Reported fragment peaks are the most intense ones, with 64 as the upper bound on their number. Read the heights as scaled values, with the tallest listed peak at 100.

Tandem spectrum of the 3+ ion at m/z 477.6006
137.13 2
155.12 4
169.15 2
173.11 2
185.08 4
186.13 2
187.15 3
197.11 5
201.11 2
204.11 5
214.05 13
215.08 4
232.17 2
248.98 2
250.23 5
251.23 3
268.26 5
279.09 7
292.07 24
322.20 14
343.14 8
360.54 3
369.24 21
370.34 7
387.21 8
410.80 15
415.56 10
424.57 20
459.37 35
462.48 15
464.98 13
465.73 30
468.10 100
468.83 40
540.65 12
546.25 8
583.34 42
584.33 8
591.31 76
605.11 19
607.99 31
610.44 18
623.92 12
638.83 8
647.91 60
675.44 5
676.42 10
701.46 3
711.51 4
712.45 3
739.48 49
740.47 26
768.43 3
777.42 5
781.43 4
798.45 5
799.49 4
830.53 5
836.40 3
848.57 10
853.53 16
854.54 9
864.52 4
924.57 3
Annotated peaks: y1 at 185.08 | y3 at 387.21 | y5 at 583.34 | y5^2+ at 292.07 | y7 at 777.42 | y8 at 924.57 | y10^2+ at 540.65 | y11^2+ at 591.31 | y12^2+ at 647.91 | b2 at 250.23 | b7 at 711.51 | b8 at 848.57 | b8^2+ at 424.57 | b12^2+ at 623.92 | y3-18 at 369.24 | b8-18 at 830.53 | y3-18 isotope at 370.34 | y5 isotope at 584.33
Rank 1: K(+8)LTGVFGHPVSDR(+10) (confidence 99%)
Modified residues: a heavy SILAC label on K1 and a heavy SILAC label on R13
Theoretical neutral mass: 1429.7797 Da
Intensity explained: 36%
Cleavages seen: 9 of 12
Neutral mass: 1429.780 Da

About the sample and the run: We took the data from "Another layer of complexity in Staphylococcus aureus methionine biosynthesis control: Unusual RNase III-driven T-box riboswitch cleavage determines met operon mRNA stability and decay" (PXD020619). This sample is of Staphylococcus aureus subsp. aureus str. Newman origin. Recorded for this sample: strain: Newman; material: cells; medium: chemically defined medium without methionine; treatment: methionine addition after methionine deprivation; dose: 10 mM methionine. Peptides were produced with trypsin as the protease. Fragment masses are of low resolution, good to about 0.5 m/z.